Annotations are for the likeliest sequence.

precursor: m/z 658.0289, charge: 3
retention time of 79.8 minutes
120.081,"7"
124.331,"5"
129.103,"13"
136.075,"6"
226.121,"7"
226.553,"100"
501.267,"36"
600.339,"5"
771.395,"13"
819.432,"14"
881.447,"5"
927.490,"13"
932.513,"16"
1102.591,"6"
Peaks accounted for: F immonium = 120.081 | y1-H2O+ = 129.103 | Y immonium = 136.075 | b7+ = 819.432 | y7+ = 927.490 | b8+ = 932.513
Rank 1: KSKM(ox)INTLLHLYGYFK
Confidence in the match: low, 60%

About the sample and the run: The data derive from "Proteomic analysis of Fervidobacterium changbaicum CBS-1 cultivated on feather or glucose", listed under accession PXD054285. Taxon: Fervidobacterium changbaicum. Sample conditions: strain: CBS-1; genome: CP026721. Enzyme: trypsin. What were the spectra measured on? Orbitrap Exploris 480.